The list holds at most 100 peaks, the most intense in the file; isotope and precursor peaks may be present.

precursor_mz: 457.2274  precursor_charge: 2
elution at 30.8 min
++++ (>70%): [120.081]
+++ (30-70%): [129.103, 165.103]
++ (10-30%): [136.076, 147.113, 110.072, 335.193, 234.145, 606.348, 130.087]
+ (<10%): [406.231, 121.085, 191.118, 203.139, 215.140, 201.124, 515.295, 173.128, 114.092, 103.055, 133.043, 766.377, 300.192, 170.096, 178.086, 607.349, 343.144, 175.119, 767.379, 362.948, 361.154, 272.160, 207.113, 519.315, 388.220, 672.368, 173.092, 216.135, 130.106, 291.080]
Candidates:
1. FC[+57.0215]SLATSK (0.99)
Molecular formula: C39H64N10O13S
Monoisotopic mass: 912.4375 Da
Precursor error: +3.0 ppm
Share of listed intensity explained: 67%
Bonds covered: 7 of 7
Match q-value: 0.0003
Source protein: Complement C3 (C3, A0A9L0RG95)
Protein positions: 945-952
Protein's organism: Equus caballus
Observed mass: 912.440 Da
Termini: one end was not made by the enzyme
Stretches of unproven order: none
Peak identities:
imm(F): 120.08
imm(F) M+1: 121.09
y1-H2O: 129.10
y1-NH3: 130.09
y1-H2O M+1: 130.11
imm(C(cam)): 133.04
y1: 147.11
internal AT: 173.09
internal SL-CO: 173.13
internal SL: 201.12
y2-H2O: 216.14
y2: 234.15
internal SLA: 272.16
y3: 335.19
internal C[+57.0215]SL-H2O: 343.14
internal C[+57.0215]SL: 361.15
y4-H2O: 388.22
y4: 406.23
y5: 519.32
y6: 606.35
y6 M+1: 607.35
y7: 766.38
y7 M+1: 767.38

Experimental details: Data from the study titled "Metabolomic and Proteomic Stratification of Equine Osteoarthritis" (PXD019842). Sample from Equus caballus. Recorded for this sample: material: synovial fluid; extract: ProteoMiner depleted. Digestion enzyme: trypsin. What were the spectra measured on? Q Exactive.